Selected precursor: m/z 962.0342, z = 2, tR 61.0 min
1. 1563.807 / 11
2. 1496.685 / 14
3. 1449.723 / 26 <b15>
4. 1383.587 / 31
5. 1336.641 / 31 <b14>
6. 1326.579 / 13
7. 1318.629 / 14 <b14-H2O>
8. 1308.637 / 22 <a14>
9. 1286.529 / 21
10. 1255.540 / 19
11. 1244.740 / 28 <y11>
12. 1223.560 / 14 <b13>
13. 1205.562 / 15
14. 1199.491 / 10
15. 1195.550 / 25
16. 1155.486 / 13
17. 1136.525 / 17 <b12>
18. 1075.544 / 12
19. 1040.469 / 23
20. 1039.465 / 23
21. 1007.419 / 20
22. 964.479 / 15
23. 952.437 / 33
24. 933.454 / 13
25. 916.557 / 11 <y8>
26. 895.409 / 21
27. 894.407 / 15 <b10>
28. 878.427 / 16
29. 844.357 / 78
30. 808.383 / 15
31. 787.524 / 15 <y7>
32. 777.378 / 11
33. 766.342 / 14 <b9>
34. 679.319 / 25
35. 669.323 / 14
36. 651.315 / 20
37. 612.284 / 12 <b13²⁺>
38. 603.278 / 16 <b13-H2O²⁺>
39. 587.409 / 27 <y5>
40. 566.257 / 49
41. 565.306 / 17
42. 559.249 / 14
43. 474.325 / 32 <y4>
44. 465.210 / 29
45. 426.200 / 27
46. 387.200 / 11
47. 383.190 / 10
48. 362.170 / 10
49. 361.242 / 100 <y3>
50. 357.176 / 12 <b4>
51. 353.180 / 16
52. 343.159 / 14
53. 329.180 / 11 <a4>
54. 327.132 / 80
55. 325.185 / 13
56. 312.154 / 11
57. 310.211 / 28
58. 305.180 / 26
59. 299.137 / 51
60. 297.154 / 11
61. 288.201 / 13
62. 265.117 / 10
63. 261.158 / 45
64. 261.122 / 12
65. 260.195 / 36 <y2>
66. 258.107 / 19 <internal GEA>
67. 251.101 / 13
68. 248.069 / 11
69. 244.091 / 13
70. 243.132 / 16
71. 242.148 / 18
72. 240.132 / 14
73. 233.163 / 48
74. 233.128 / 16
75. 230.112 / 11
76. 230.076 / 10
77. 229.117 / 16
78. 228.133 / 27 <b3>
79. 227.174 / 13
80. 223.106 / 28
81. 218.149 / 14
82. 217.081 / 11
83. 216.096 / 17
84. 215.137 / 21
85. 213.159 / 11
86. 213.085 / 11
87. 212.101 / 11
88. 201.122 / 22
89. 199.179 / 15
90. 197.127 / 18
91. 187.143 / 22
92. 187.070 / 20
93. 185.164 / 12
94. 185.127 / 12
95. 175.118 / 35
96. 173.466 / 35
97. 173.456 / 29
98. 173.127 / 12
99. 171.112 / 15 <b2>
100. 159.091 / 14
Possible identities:
* GLGEAGGHSQIESILITIK (high)
Molecular formula: C84H143N23O28
Monoisotopic mass: 1922.0473 Da
Precursor mass error: +3.4 ppm
Intensity explained: 25%
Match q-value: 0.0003
Neutral mass: 1922.054 Da
Order not fixed by the main ion series: G1-L2, A5-H8, I18-K19
Probable co-eluting peptide: YYVLGATFYPGPEC(cam)ER (2+), giving y1 (175.118) | b2 (327.132) | b3 (426.200) | y7 (844.357) | y8 (1007.419) | y10 (1255.540) | y12 (1383.587)

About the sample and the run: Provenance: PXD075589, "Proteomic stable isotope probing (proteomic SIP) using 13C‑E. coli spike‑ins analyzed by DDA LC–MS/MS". Experimental condition: organism: mouse gut microbiome with Escherichia coli spike-in; material: feces peptides spiked with E. coli peptides; treatment: 13C-labeled E. coli peptide spike-in; dose: 50 atom% 13C. The protease here was trypsin. Recorded with HCD fragmentation (instrument: Orbitrap Fusion).